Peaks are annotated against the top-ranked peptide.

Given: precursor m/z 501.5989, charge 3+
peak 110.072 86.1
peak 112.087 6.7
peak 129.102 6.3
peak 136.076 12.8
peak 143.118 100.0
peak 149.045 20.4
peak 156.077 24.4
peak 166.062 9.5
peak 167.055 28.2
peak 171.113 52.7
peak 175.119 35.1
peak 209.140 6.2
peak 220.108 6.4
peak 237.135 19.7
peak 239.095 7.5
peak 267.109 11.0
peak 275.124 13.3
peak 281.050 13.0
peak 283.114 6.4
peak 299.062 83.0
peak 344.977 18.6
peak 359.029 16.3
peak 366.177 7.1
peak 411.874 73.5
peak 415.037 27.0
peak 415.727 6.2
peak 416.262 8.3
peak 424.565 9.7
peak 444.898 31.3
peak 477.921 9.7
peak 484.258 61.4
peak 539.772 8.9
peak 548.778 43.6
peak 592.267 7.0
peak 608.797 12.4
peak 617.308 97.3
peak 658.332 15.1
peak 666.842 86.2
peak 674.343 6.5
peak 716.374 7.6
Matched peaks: 110.07 -> Imm-H, 112.09 -> Imm-R-NH3, 143.12 -> a2, 171.11 -> b2, 175.12 -> y1, 209.14 -> int(VH-CO), 237.14 -> int(VH), 267.11 -> int(HE), 366.18 -> int(VHE), 411.87 -> y9+++, 415.73 -> y6++, 416.26 -> y3, 444.90 -> y10+++, 477.92 -> y11+++, 484.26 -> y7++, 539.77 -> y8-H2O++, 548.78 -> y8++, 608.80 -> y9-NH3++, 617.31 -> y9++, 658.33 -> y10-NH3++, 666.84 -> y10++, 674.34 -> y5, 716.37 -> y11++
Candidate peptides:
1. AVVHEHREELQR: 0.99
Mass error: -0.1 ppm; Intensity explained: 72%

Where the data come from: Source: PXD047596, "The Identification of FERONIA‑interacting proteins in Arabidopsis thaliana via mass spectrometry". The sample was sourced from Arabidopsis thaliana. Protein cleavage by trypsin. The fragmentation method was HCD, and the measurements were made on Q Exactive HF-X.